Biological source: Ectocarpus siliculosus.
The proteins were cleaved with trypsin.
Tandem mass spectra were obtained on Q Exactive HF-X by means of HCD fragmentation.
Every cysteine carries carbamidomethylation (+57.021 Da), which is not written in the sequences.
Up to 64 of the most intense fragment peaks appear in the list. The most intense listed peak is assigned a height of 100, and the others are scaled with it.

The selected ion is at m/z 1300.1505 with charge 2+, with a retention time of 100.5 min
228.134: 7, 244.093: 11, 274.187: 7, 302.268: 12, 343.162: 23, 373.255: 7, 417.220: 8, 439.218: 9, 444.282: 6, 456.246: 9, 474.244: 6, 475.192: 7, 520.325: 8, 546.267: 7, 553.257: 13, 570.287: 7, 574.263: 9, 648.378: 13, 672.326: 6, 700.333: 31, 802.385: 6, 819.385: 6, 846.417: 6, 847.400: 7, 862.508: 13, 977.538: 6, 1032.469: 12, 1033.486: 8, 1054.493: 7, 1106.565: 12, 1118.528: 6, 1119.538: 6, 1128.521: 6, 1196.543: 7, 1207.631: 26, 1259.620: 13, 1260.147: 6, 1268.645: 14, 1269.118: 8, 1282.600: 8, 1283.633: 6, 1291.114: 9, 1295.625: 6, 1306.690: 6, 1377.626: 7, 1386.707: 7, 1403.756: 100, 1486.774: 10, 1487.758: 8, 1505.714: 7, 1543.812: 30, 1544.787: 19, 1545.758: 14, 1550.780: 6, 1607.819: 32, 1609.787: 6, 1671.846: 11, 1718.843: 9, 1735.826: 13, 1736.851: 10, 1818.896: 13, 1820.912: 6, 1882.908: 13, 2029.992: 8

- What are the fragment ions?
  y2 +VR (274.187); y3 +V (373.255); y4 +F (520.325); y5 +Q (648.378); y7 +TI (862.508); y8 +D (977.538); y9 +E (1106.565); y10 +T (1207.631); y11 +V (1306.690); y12 +P (1403.756); y13 +M[+15.9949] (1550.780); y14 +G (1607.819); y16 +FQ (1882.908); y17 +F (2029.992); b2 +QD (244.093); b3 +V (343.162); b4 +L (456.246); b5 +N (570.287); b10 (1196.543); y12-NH3 (1386.707); y14-CH4SO (1543.812); y15-NH3 (1718.843); b4-NH3 (439.218); b5-NH3 (553.257); b6-NH3 (700.333); b7-H2O (846.417); b7-NH3 (847.400); b9-NH3 (1032.469); int LN (228.134)

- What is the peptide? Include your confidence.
  QDVLNFFQGM[+15.9949]PVTEDTIQFVVR (0.99)

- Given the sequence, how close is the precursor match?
  The m/z should be 1300.1467 in theory, so the error is +2.9 ppm.